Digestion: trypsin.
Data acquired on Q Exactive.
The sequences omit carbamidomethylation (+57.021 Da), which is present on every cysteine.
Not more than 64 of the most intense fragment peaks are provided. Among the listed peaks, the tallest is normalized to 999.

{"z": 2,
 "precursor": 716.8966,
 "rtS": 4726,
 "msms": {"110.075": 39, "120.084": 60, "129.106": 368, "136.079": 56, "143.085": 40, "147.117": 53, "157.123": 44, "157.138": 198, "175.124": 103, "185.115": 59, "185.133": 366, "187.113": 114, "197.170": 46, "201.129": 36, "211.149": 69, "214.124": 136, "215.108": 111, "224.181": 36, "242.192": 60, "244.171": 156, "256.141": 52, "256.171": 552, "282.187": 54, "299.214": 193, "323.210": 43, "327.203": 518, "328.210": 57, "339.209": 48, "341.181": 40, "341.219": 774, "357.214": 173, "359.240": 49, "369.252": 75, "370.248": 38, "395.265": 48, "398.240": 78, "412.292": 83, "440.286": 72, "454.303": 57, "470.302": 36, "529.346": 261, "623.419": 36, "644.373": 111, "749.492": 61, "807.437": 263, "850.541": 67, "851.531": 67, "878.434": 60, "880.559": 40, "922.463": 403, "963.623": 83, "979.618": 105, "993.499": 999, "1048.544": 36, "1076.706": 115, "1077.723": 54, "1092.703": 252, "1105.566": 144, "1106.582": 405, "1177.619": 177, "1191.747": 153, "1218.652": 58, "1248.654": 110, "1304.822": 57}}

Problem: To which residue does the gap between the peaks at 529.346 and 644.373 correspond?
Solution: Peak-to-peak difference 115.027; matches aspartate (D), residue mass 115.027.

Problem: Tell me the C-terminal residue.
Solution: It is arginine (R).

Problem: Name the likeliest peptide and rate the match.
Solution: LAAAIADYDGLAIR, probability 90%

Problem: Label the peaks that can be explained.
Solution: y9 993.499 | b4 327.203 | y10 1106.582 | y8 922.463 | y7 807.437 | y5 529.346 | y11 1177.619 | y6 644.373 | y12 1248.654 | a5 412.292 | b5 440.286 | y3 359.240

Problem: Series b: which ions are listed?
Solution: b4 and b5.

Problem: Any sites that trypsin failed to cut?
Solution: Zero missed sites.

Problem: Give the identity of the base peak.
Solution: Ion y9 is the peak at m/z 993.499: the last 9 residues (ADYDGLAIR), charge 1+.

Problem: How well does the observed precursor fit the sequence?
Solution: Against the calculated m/z of 716.8934, the error is +4.5 ppm.